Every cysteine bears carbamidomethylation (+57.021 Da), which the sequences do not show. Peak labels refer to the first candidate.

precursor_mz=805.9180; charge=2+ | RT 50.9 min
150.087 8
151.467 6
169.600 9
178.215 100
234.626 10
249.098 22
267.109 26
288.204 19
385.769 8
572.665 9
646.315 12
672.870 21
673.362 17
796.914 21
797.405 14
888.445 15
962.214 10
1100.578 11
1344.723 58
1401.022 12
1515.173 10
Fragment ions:
y(2) +LR 288.204
y(6) 646.315
y(7) +K[+114.0429] 888.445
y(11) 1344.723
y(11)++ 672.870
b(2) +EH 267.109
b(2)-H2O 249.098
precursor-H2O++ 796.914
precursor-NH3++ 797.405
Candidate sequences:
1. EHPFLVK[+114.0429]GGEDLR	probable
Formula: C71H111N21O22
Precursor error: +0.1 ppm
Matched intensity: 50%
Cleavages seen: 4 of 12
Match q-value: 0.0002
From protein: DNA-dependent protein kinase catalytic subunit (PRKDC, P78527)

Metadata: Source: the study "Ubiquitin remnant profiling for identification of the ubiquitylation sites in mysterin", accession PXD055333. The sample analysed here came from Homo sapiens. The sample: strain: HEK293T; material: cells; genotype: mysterin RZ finger mutant (H4509A) overexpression; extract: K-ε-GG ubiquitin remnant peptide enrichment. The enzyme used for digestion was trypsin. MS instrument: Orbitrap Fusion Lumos | fragmentation: HCD.